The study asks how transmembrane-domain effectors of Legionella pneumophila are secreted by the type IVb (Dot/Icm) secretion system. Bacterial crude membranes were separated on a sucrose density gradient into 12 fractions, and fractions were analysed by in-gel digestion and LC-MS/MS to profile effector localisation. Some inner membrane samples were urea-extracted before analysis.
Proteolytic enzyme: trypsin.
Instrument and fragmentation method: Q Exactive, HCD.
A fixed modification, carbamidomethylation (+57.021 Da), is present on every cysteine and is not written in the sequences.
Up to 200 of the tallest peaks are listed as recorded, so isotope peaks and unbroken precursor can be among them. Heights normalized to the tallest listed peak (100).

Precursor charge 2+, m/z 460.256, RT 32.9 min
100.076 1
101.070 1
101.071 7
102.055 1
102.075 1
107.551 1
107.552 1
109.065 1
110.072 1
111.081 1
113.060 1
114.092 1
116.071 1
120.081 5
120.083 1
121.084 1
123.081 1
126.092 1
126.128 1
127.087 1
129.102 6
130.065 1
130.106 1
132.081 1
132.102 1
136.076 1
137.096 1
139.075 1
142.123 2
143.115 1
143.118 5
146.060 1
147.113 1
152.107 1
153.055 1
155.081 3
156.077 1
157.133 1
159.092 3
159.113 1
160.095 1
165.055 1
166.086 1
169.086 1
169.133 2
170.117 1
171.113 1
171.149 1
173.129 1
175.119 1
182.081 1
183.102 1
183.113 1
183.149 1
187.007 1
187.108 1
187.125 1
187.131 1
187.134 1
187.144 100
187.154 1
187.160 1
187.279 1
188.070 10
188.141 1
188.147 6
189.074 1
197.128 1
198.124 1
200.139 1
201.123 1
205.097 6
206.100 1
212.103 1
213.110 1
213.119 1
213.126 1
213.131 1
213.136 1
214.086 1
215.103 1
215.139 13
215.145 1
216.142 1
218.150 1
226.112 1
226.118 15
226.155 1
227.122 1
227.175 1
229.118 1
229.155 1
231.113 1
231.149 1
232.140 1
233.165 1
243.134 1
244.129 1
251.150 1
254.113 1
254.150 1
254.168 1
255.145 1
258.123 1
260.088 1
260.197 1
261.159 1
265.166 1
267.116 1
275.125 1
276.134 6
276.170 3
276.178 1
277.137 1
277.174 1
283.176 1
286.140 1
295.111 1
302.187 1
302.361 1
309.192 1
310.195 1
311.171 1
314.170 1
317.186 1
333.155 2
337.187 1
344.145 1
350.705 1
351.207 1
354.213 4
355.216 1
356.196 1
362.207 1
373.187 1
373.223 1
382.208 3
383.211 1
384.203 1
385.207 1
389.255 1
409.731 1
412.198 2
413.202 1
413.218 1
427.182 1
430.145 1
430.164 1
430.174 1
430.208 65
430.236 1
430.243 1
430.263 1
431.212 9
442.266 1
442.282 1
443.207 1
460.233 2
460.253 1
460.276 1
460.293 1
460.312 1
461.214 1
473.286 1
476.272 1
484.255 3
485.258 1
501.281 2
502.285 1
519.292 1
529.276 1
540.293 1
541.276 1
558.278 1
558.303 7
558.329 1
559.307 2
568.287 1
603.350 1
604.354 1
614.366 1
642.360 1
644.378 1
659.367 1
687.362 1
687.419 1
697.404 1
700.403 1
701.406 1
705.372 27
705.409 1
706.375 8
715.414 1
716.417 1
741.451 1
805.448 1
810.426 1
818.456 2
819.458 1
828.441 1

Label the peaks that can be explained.
205.10	y1
276.13	y2
333.16	y3
430.21	y4
558.30	y5
705.37	y6
818.46	y7
409.73	y7^2
215.14	b2
362.21	b3
644.38	b6
715.41	b7
258.12	y2-H2O
412.20	y4-H2O
541.28	y5-NH3
197.13	b2-H2O
697.40	b7-H2O
187.14	a2
687.42	a7
460.25	precursor^2
127.09	PG-CO internal
155.08	PG internal
226.12	PGA internal
226.16	KP internal
233.17	LF-CO internal
261.16	LF internal
276.17	FK internal
283.18	KPG internal
354.21	KPGA internal
373.22	FKP internal
389.26	LFK internal
430.24	FKPG internal
120.08	Imm-F
159.09	Imm-W
121.08	Imm-F isotope
160.10	Imm-W isotope
206.10	y1 isotope
216.14	b2 isotope
227.12	PGA internal isotope
277.14	y2 isotope
277.17	FK internal isotope
355.22	KPGA internal isotope
413.20	y4-H2O isotope
559.31	y5 isotope
706.38	y6 isotope
716.42	b7 isotope
819.46	y7 isotope

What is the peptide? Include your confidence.
TLFKPGAW, 99%

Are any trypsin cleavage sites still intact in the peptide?
There are none.

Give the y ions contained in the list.
y1, y2, y3, y4, y5, y6 and y7.

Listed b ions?
b2, b3, b6 and b7.